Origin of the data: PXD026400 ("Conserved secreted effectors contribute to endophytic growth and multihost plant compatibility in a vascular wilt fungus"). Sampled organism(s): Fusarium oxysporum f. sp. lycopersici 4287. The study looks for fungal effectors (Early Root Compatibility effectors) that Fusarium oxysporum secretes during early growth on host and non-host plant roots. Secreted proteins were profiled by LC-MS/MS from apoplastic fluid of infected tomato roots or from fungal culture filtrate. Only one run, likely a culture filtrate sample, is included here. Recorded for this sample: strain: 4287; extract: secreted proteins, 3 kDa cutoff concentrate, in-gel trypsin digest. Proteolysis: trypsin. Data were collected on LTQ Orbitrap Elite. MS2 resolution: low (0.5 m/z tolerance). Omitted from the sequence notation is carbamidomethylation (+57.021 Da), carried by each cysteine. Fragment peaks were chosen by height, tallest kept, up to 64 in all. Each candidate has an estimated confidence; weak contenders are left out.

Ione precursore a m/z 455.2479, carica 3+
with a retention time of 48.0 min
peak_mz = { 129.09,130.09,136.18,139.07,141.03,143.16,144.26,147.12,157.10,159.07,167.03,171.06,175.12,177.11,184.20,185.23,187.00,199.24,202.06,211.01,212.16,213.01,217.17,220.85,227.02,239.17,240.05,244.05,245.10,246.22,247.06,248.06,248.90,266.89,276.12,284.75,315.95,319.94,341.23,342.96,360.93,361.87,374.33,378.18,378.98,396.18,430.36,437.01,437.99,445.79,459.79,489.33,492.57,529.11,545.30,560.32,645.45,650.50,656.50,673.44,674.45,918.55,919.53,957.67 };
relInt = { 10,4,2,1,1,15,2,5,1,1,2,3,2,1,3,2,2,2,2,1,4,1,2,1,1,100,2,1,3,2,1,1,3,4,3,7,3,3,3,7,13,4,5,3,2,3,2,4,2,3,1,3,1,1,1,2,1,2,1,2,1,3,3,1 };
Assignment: GLM(+15.99)KPFEDALVK
Assignment confidence: 90%
PTMs: oxidation on M3 | Error: +0.1 ppm | Share of listed intensity explained: 15% | Cleavages seen: 4 of 11 | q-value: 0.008 | From protein: FAD-binding PCMH-type domain-containing protein (FOXG_03535, A0A0J9ULH8) | Residues: 432-443 | Taxon: Fusarium oxysporum | Neutral mass: 1362.722 Da | Order taken from the database: G1-L2, M3-K4, P5-D8, A9-V11
Peak assignments:
- y1 +K, 147.12
- y4 +ALV, 430.36
- y8, 918.55
- b2 +GL, 171.06
- y1-H2O, 129.09
- y3-H2O, 341.23
- a2, 143.16